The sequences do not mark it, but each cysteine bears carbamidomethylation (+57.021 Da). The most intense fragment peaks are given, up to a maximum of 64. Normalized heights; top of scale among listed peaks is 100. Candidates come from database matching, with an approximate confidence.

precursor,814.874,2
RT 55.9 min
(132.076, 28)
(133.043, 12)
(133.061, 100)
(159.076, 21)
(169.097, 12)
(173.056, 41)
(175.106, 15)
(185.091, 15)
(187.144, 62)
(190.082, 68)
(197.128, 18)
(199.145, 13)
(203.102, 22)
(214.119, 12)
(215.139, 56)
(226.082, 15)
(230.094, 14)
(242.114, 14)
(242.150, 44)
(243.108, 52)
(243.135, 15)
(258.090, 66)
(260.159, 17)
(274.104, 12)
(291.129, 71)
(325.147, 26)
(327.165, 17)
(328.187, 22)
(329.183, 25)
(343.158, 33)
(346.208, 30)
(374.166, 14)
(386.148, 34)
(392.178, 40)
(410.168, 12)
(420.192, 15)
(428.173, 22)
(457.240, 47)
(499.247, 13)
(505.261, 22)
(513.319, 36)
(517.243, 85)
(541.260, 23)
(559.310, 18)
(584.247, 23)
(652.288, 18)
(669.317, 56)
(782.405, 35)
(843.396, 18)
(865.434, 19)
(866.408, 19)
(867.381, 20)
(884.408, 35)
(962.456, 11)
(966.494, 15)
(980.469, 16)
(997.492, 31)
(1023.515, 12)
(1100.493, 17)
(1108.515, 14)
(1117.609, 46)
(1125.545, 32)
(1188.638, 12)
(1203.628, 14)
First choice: EVNVSPCPTQPCQL
Estimated probability: 0.90
Other candidates: none
Elemental formula: C67H109N19O24S2
Theoretical neutral mass: 1627.7334 Da
Matched intensity: 16%
Cleavages seen: 6 of 13
Protein match: NPC intracellular cholesterol transporter 2 (NPC2, P61916)
Location: 36-49
Termini: one end was not made by the enzyme
Order not shown by the fragments: E1-N3, V4-S5, P6-C7, P8-Q10, Q13-L14
Peak labels:
133.043 immonium C(cam)
242.150 y2-18
243.135 y2-17
260.159 y2
325.147 b3-18
343.158 b3
420.192 y3
517.243 y4
843.396 y7
1100.493 y9

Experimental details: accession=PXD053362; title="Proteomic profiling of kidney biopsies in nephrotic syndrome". In terms of species, the sample is from Homo sapiens. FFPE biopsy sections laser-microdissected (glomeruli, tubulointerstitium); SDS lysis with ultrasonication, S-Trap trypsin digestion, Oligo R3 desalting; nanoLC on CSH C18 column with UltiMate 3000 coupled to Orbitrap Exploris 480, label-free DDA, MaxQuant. Conditions of this sample: material: laser-microdissected kidney biopsy tissue (FFPE); clinical group: idiopathic nephrotic syndrome. Cleaved with trypsin. MS2 spectra: HCD, acquired on Orbitrap Exploris 480.